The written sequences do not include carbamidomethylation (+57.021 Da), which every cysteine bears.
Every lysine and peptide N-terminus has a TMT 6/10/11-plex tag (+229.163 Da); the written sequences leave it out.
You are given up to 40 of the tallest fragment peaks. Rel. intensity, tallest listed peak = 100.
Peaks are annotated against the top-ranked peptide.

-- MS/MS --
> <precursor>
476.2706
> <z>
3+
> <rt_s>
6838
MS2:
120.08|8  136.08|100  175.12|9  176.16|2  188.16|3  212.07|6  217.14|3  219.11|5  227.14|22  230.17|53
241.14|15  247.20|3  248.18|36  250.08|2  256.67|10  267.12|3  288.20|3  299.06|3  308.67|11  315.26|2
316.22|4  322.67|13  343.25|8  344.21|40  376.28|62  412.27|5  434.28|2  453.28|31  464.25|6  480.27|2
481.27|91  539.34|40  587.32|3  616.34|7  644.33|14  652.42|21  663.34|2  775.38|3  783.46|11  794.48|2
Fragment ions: 376.28 is y1 +K | 539.34 is y2 +Y | 652.42 is y3 +L | 783.46 is y4 +M | 344.21 is b1 +N | 481.27 is b2 +H | 241.14 is b2++ | 644.33 is b3 +Y | 322.67 is b3++ | 775.38 is b4 +M | 464.25 is b2-NH3 | 316.22 is a1 | 453.28 is a2 | 616.34 is a3 | 136.08 is Y immonium | 230.17 is intact tag
Candidate sequences: {"NHYMLYK": "99%"}
Chemical formula: C61[13C]8H105N13[15N]2O15S
Calculated monoisotopic mass: 1425.7844 Da
Mass error: +3.9 ppm
Intensity explained: 77%
Bonds covered: 6 of 6
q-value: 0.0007
From protein: Integrin beta-5 (ITGB5, P18084)
Location: 340-346
Taxon: Homo sapiens
Neutral mass: 1425.790 Da

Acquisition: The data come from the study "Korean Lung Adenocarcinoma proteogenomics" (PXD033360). Source species: Homo sapiens. Experimental condition: material: lung tissue; clinical group: never-smoker lung adenocarcinoma without EGFR or ALK alteration; extract: tryptic peptides, high-pH reversed-phase fraction, global proteome; fraction: 17. Digestion: trypsin. Fragmentation was carried out by HCD, with Q Exactive as the instrument.